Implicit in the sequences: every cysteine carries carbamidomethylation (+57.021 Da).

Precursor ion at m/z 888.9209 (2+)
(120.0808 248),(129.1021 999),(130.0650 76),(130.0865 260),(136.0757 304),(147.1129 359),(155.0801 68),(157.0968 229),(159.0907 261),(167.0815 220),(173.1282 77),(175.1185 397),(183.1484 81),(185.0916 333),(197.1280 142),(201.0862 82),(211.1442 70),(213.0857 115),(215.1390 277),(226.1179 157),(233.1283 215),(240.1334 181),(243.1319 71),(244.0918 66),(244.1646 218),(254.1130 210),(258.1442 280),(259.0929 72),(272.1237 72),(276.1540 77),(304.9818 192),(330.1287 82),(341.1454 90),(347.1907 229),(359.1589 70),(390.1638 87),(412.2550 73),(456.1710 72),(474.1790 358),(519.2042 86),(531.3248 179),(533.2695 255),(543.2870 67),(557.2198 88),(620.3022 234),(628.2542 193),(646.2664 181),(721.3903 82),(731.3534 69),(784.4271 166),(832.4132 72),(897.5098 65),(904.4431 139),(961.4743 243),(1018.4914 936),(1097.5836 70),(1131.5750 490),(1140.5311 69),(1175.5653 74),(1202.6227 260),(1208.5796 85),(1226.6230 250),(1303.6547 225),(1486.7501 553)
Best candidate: PSSSDTALGGGGGLSWAEK - near certain, 99%
Molecular formula: C75H117N21O29 | Calculated monoisotopic mass: 1775.8326 Da | Mass error: -3.0 ppm | Explained intensity: 59% | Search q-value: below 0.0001 | Order not shown by the fragments: P1-S2, G11-L14
Ions assigned:
mz,ion
129.1021,y1-H2O
130.0865,y1-NH3
147.1129,y1
157.0968,a2
159.0907,imm(W)
167.0815,b2-H2O
185.0916,b2
201.0862,int(AE)
254.1130,b3-H2O
258.1442,y2-H2O
272.1237,b3
276.1540,y2
341.1454,b4-H2O
347.1907,y3
359.1589,b4
456.1710,b5-H2O
474.1790,b5
533.2695,y4
557.2198,b6-H2O
620.3022,y5
628.2542,b7-H2O
646.2664,b7
904.4431,y9
961.4743,y10
1018.4914,y11
1131.5750,y12
1202.6227,y13
1303.6547,y14
Another precursor seems to contribute: YKPYEEALLQAEAPR, 2+, precursor 889.46. Ions: y1 175.1185, y5 543.2870, y7 784.4271, y8 897.5098, y13 1486.7501

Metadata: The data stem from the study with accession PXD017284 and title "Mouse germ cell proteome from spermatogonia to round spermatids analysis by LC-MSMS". The sample was taken from Mus musculus. The sample: material: male germ cells; time: round spermatids; fraction: fraction 1. Enzymatic digestion was performed using trypsin. Spectra from Q Exactive HF, fragmentation method HCD.